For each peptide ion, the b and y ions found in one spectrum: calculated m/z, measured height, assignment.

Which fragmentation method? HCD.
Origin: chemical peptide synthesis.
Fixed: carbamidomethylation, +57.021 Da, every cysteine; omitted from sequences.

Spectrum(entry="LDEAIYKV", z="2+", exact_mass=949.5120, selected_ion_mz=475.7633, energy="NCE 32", ms2=[(118.086, 120, "y(1)+"), (229.118, 999, "b(2)+"), (246.181, 839, "y(2)+"), (261.668, 20, "y(4)++"), (358.161, 240, "b(3)+"), (409.245, 799, "y(3)+"), (429.198, 649, "b(4)+"), (522.329, 180, "y(4)+"), (542.282, 20, "b(5)+"), (593.366, 320, "y(5)+"), (722.408, 400, "y(6)+"), (837.435, 849, "y(7)+")])

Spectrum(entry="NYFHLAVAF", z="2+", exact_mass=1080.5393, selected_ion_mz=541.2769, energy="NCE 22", ms2=[(166.086, 999, "y(1)+"), (237.123, 699, "y(2)+"), (278.114, 70, "b(2)+"), (336.192, 60, "y(3)+"), (373.685, 50, "b(6)++"), (423.219, 110, "b(7)++"), (458.737, 130, "b(8)++"), (484.255, 20, "y(8)++"), (562.241, 40, "b(4)+"), (657.372, 10, "y(6)+"), (675.325, 100, "b(5)+"), (746.362, 350, "b(6)+"), (804.440, 170, "y(7)+"), (845.430, 959, "b(7)+"), (916.468, 869, "b(8)+"), (967.504, 10, "y(8)+")])

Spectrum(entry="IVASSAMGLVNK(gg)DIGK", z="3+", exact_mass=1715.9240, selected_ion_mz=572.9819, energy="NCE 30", ms2=[(147.113, 190, "y(1)+"), (204.134, 410, "y(2)+"), (213.160, 849, "b(2)+"), (284.197, 100, "b(3)+"), (317.218, 220, "y(3)+"), (394.717, 50, "y(6)++"), (432.245, 180, "y(4)+"), (444.251, 90, "y(7)++"), (500.793, 50, "y(8)++"), (529.304, 160, "y(9)++"), (594.824, 220, "y(10)++"), (630.342, 110, "y(11)++"), (660.339, 40, "b(7)+"), (673.858, 140, "y(12)++"), (674.383, 260, "y(5)+"), (717.360, 300, "b(8)+"), (752.893, 400, "y(14)++"), (757.406, 110, "b(14)++"), (788.426, 829, "y(6)+"), (802.427, 230, "y(15)++"), (887.495, 729, "y(7)+"), (1000.579, 230, "y(8)+"), (1057.600, 999, "y(9)+"), (1188.641, 360, "y(10)+"), (1259.678, 70, "y(11)+")])

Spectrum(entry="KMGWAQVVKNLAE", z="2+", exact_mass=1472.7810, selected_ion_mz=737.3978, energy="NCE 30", ms2=[(148.060, 172, "y(1)+"), (219.098, 264, "y(2)+"), (260.143, 195, "b(2)+"), (317.164, 80, "b(3)+"), (332.182, 92, "y(3)+"), (351.673, 23, "b(6)++"), (401.207, 34, "b(7)++"), (446.225, 57, "y(4)+"), (503.243, 230, "b(4)+"), (514.789, 69, "b(9)++"), (571.811, 643, "b(10)++"), (574.320, 448, "y(5)+"), (579.319, 23, "y(10)++"), (607.830, 57, "y(11)++"), (628.353, 769, "b(11)++"), (663.871, 666, "b(12)++"), (673.388, 322, "y(6)+"), (702.339, 276, "b(6)+"), (772.456, 138, "y(7)+"), (801.408, 551, "b(7)+"), (900.476, 999, "b(8)+"), (971.552, 172, "y(9)+"), (1028.571, 264, "b(9)+"), (1142.614, 80, "b(10)+"), (1157.631, 46, "y(10)+"), (1214.653, 172, "y(11)+"), (1255.698, 46, "b(11)+"), (1345.693, 92, "y(12)+")])

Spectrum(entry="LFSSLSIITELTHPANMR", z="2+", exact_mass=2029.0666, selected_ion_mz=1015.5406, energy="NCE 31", ms2=[(175.119, 70, "y(1)+"), (261.160, 150, "b(2)+"), (306.159, 40, "y(2)+"), (348.192, 70, "b(3)+"), (420.202, 30, "y(3)+"), (435.224, 60, "b(4)+"), (491.239, 30, "y(4)+"), (548.308, 50, "b(5)+"), (585.290, 30, "y(10)++"), (588.292, 789, "y(5)+"), (635.340, 60, "b(6)+"), (641.832, 80, "y(11)++"), (698.374, 30, "y(12)++"), (725.351, 320, "y(6)+"), (741.890, 70, "y(13)++"), (748.424, 50, "b(7)+"), (798.432, 30, "y(14)++"), (826.399, 360, "y(7)+"), (841.948, 60, "y(15)++"), (861.508, 20, "b(8)+"), (885.464, 130, "y(16)++"), (939.483, 350, "y(8)+"), (958.999, 60, "y(17)++"), (1068.526, 300, "y(9)+"), (1169.573, 889, "y(10)+"), (1282.657, 999, "y(11)+"), (1395.741, 290, "y(12)+"), (1442.789, 50, "b(13)+"), (1482.773, 569, "y(13)+"), (1595.857, 110, "y(14)+"), (1682.889, 60, "y(15)+"), (1769.921, 90, "y(16)+")])

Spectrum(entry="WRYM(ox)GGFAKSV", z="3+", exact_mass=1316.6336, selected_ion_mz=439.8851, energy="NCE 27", ms2=[(118.086, 500, "y(1)+"), (205.118, 999, "y(2)+"), (276.163, 180, "y(5)++"), (333.213, 500, "y(3)+"), (343.188, 450, "b(2)+"), (384.168, 70, "b(6)++"), (404.250, 759, "y(4)+"), (488.234, 60, "y(9)++"), (506.251, 340, "b(3)+"), (551.319, 480, "y(5)+"), (566.284, 789, "y(10)++"), (600.785, 130, "b(10)++"), (608.340, 260, "y(6)+"), (653.286, 170, "b(4)+"), (665.362, 500, "y(7)+"), (710.308, 130, "b(5)+"), (767.329, 410, "b(6)+"), (812.397, 80, "y(8)+"), (914.398, 130, "b(7)+"), (985.435, 190, "b(8)+")])

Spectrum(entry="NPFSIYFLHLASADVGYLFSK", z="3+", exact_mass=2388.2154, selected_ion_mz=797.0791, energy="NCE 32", ms2=[(147.113, 520, "y(1)+"), (212.103, 437, "b(2)+"), (234.145, 739, "y(2)+"), (359.171, 375, "b(3)+"), (381.213, 572, "y(3)+"), (494.297, 343, "y(4)+"), (560.285, 177, "b(9)++"), (704.367, 427, "y(13)++"), (714.382, 531, "y(6)+"), (760.909, 198, "y(14)++"), (813.451, 541, "y(7)+"), (834.443, 229, "y(15)++"), (915.975, 437, "y(16)++"), (928.477, 375, "y(8)+"), (972.517, 281, "y(17)++"), (999.515, 395, "y(9)+"), (1016.033, 375, "y(18)++"), (1086.547, 822, "y(10)+"), (1089.567, 239, "y(19)++"), (1157.584, 999, "y(11)+"), (1270.668, 728, "y(12)+"), (1407.727, 281, "y(13)+")])

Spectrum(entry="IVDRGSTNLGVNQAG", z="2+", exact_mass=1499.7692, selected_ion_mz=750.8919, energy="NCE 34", ms2=[(147.076, 50, "y(2)+"), (213.160, 100, "b(2)+"), (275.135, 120, "y(3)+"), (328.187, 20, "b(3)+"), (389.178, 110, "y(4)+"), (422.220, 100, "b(8)++"), (478.762, 80, "b(9)++"), (484.288, 90, "b(4)+"), (507.272, 200, "b(10)++"), (541.309, 40, "b(5)+"), (556.807, 60, "b(11)++"), (613.828, 90, "b(12)++"), (628.341, 90, "b(6)+"), (658.352, 20, "y(7)+"), (677.857, 290, "b(13)++"), (694.350, 20, "y(14)++"), (713.376, 100, "b(14)++"), (729.389, 100, "b(7)+"), (843.432, 659, "b(8)+"), (956.516, 500, "b(9)+"), (1013.537, 999, "b(10)+"), (1112.606, 749, "b(11)+"), (1226.649, 360, "b(12)+"), (1288.624, 50, "y(13)+"), (1354.707, 20, "b(13)+")])

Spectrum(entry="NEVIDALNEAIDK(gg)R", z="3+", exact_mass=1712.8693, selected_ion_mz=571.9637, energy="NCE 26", ms2=[(175.119, 70, "y(1)+"), (209.132, 60, "y(2)++"), (244.093, 959, "b(2)+"), (323.188, 50, "y(4)++"), (343.161, 539, "b(3)+"), (358.706, 60, "y(5)++"), (417.257, 320, "y(2)+"), (423.227, 40, "y(6)++"), (456.245, 60, "b(4)+"), (480.249, 110, "y(7)++"), (532.284, 519, "y(3)+"), (536.791, 100, "y(8)++"), (572.309, 619, "y(9)++"), (629.823, 529, "y(10)++"), (642.309, 220, "b(6)+"), (645.368, 629, "y(4)+"), (686.365, 999, "y(11)++"), (716.405, 589, "y(5)+"), (735.899, 769, "y(12)++"), (755.393, 140, "b(7)+"), (800.420, 60, "y(13)++"), (845.448, 250, "y(6)+"), (869.436, 70, "b(8)+"), (959.490, 380, "y(7)+"), (998.479, 50, "b(9)+"), (1069.516, 30, "b(10)+"), (1072.575, 70, "y(8)+"), (1143.612, 40, "y(9)+"), (1258.639, 60, "y(10)+")])

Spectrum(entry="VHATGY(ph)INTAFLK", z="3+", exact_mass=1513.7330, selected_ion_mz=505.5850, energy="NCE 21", ms2=[(147.113, 200, "y(1)+"), (237.135, 30, "b(2)+"), (260.197, 70, "y(2)+"), (308.172, 30, "b(3)+"), (355.139, 230, "b(6)++"), (407.265, 130, "y(3)+"), (466.241, 70, "b(5)+"), (468.702, 60, "b(8)++"), (478.302, 270, "y(4)+"), (519.226, 250, "b(9)++"), (554.745, 50, "b(10)++"), (579.350, 519, "y(5)+"), (693.393, 589, "y(6)+"), (708.340, 40, "y(12)++"), (709.271, 999, "b(6)+"), (806.477, 50, "y(7)+"), (822.355, 230, "b(7)+"), (936.398, 60, "b(8)+")])

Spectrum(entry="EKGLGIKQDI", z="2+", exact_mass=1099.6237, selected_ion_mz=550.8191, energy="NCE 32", ms2=[(132.102, 240, "y(1)+"), (247.129, 320, "y(2)+"), (258.145, 173, "b(2)+"), (315.166, 213, "b(3)+"), (375.187, 226, "y(3)+"), (427.758, 40, "b(8)++"), (428.250, 120, "b(4)+"), (485.272, 440, "b(5)+"), (486.298, 306, "y(9)++"), (503.282, 906, "y(4)+"), (598.356, 186, "b(6)+"), (616.366, 133, "y(5)+"), (673.388, 719, "y(6)+"), (726.451, 133, "b(7)+"), (786.472, 146, "y(7)+"), (843.493, 999, "y(8)+"), (854.509, 107, "b(8)+"), (969.536, 120, "b(9)+"), (971.588, 93, "y(9)+")])

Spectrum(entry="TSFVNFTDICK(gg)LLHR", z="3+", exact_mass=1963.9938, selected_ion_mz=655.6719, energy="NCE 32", ms2=[(175.119, 649, "y(1)+"), (189.087, 380, "b(2)+"), (312.178, 480, "y(2)+"), (336.155, 270, "b(3)+"), (425.262, 300, "y(3)+"), (538.346, 260, "y(4)+"), (584.816, 190, "y(8)++"), (635.340, 370, "y(9)++"), (708.874, 649, "y(10)++"), (765.896, 999, "y(11)++"), (780.484, 180, "y(5)+"), (815.430, 749, "y(12)++"), (888.964, 539, "y(13)++"), (940.515, 490, "y(6)+"), (1053.599, 310, "y(7)+"), (1168.625, 350, "y(8)+"), (1269.673, 360, "y(9)+")])

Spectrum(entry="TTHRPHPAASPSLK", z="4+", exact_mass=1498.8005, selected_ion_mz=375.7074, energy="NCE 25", ms2=[(147.113, 180, "y(1)+"), (203.103, 40, "b(2)+"), (222.644, 490, "y(4)++"), (260.197, 130, "y(2)+"), (266.160, 50, "y(5)++"), (276.481, 20, "b(7)+++"), (300.160, 110, "b(8)+++"), (323.839, 40, "b(9)+++"), (347.229, 360, "y(3)+"), (352.849, 20, "b(10)+++"), (365.691, 400, "b(6)++"), (385.200, 20, "b(11)+++"), (385.724, 180, "y(8)++"), (414.217, 120, "b(7)++"), (433.242, 80, "y(12)+++"), (444.282, 659, "y(4)+"), (449.736, 679, "b(8)++"), (466.925, 100, "y(13)+++"), (485.254, 999, "b(9)++"), (496.263, 40, "b(4)+"), (528.770, 380, "b(10)++"), (531.314, 90, "y(5)+"), (602.351, 140, "y(6)+"), (620.813, 30, "b(12)++"), (673.388, 60, "y(7)+"), (730.374, 210, "b(6)+")])